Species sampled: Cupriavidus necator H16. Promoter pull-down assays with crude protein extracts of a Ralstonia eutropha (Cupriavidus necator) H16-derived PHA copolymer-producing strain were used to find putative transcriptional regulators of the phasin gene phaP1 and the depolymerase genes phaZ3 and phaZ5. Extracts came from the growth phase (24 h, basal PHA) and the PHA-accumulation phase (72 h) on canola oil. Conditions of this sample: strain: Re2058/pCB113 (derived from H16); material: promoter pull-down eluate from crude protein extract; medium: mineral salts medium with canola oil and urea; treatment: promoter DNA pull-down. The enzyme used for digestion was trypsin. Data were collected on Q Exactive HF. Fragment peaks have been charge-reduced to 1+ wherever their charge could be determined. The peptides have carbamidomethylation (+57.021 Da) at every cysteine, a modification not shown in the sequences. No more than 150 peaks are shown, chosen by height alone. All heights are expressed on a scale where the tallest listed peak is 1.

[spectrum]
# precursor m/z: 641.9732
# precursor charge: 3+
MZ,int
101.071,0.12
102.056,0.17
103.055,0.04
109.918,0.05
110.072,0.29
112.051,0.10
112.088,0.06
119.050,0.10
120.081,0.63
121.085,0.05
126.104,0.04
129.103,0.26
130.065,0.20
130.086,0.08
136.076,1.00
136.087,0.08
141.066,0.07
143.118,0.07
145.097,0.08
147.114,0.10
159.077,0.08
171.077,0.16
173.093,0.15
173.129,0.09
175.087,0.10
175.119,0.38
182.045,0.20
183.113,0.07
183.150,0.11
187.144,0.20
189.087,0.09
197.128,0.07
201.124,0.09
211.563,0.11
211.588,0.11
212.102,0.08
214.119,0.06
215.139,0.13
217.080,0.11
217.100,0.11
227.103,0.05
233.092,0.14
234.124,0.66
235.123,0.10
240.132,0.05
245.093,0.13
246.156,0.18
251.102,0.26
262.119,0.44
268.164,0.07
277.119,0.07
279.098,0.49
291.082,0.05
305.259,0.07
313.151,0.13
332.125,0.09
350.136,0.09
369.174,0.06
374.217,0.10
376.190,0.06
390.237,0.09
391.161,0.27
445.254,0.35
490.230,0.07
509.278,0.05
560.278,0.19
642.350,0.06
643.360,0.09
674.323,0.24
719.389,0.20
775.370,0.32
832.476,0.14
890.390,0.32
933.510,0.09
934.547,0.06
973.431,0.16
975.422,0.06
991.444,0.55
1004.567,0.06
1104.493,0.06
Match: NFEVGTATITDTNDAQAR, 99%
Modified residues: none | Chemical formula: C79H126N24O32 | Intensity explained: 43% | Backbone bonds with an ion: 12 of 17 | Source protein: Cation/multidrug efflux system outer membrane porin (acrC5, Q0K7R6) | Location: 191-208 | Precursor neutral mass: 1922.898 Da | Residues whose order the peaks leave open: N1-F2, G5-I9
Peak assignments:
175.119 → y1
246.156 → y2
374.217 → y3
445.254 → y4
560.278 → y5
674.323 → y6
775.370 → y7
890.390 → y8
991.444 → y9
262.119 → b2
391.161 → b3
490.230 → b4
973.431 → y9-H2O
245.093 → b2-NH3
234.124 → a2
376.190 → internal FEV
101.071 → immonium Q
102.056 → immonium E
112.088 → immonium R-NH3
120.081 → immonium F
121.085 → immonium F 13C